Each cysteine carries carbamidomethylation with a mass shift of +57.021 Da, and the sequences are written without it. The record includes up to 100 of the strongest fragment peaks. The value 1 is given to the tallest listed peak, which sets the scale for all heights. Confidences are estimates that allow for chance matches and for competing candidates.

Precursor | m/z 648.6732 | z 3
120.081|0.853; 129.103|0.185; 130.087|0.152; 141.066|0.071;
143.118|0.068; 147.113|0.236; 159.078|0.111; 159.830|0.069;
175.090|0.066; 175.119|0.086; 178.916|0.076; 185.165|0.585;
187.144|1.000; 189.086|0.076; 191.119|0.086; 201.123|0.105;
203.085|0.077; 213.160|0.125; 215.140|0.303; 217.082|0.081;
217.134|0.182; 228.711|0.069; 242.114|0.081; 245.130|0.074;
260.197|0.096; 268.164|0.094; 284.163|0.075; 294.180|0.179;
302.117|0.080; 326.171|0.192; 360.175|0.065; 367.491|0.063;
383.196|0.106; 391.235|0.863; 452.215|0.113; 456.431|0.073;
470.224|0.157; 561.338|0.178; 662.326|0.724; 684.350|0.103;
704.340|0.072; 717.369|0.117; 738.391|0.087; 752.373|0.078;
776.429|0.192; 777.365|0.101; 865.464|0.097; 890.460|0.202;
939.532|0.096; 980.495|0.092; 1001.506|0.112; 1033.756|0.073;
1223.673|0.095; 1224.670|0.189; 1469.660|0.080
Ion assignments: 120.081 immonium F, 129.103 y1-H2O, 130.087 y1-NH3, 147.113 y1, 187.144 a2, 201.123 int. LS, 215.140 b2, 217.134 int. PF-CO, 242.114 int. SGP, 245.130 int. PF, 268.164 int. GPL, 284.163 b3-H2O, 294.180 y2, 326.171 int. PLD, 391.235 y3, 561.338 y5, 684.350 b7, 776.429 y7, 890.460 y8, 1001.506 y9-NH3
Interpretation: TLSGPLDLEQNSQGLPFK (90%)
Modified residues: none
Formula: C86H138N22O29
Matched intensity: 56%
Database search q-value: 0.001
From protein: Trafficking regulator of GLUT4 1 (TRARG1, Q8IXB3)
Position in protein: 46-63
Taxon: Homo sapiens
Observed mass: 1942.998 Da
Stretches of unproven order: T1-L2, S3-D7, L8-Q10, S12-Q13, G14-L15

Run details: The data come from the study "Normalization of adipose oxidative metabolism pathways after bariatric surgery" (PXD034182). The sample under study is from Homo sapiens. Experimental condition: material: subcutaneous abdominal adipose tissue; clinical group: morbid obesity; time: baseline (at surgery). The digestion used trypsin. Spectra were acquired by HCD fragmentation; the instrument was Q Exactive HF.